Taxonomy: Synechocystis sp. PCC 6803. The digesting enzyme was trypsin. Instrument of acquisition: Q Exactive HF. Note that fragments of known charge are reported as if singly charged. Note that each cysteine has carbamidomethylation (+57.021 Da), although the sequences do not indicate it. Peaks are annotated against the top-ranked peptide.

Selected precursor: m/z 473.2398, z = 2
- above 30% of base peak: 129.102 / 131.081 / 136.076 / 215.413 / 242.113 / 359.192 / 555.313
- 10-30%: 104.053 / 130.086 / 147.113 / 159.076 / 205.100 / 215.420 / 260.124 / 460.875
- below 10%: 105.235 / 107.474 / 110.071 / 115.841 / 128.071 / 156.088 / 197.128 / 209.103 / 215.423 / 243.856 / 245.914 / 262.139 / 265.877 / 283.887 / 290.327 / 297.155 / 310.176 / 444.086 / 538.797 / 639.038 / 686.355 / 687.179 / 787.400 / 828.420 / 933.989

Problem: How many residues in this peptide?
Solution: A total of 9 residues.

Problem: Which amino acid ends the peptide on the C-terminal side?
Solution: K = lysine.

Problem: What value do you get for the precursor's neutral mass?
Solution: Computed: 944.465 Da. Method: (m/z − 1.00728) × 2.

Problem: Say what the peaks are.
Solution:
m/z 147.113: y1 +K
m/z 262.139: y2 +D
m/z 359.192: y3 +P
m/z 555.313: y5 +PV
m/z 686.355: y6 +M
m/z 787.400: y7 +T
m/z 159.076: b2 +SA
m/z 260.124: b3 +T
m/z 129.102: y1-H2O
m/z 130.086: y1-NH3
m/z 242.113: b3-H2O
m/z 131.081: a2
m/z 197.128: internal PV
m/z 104.053: imm(M)

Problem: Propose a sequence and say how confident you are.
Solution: SATMPVPDK (confidence 0.99)

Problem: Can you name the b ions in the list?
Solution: b2 and b3.

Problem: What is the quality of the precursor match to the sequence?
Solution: The m/z should be 473.2391 in theory, so the error is +1.4 ppm.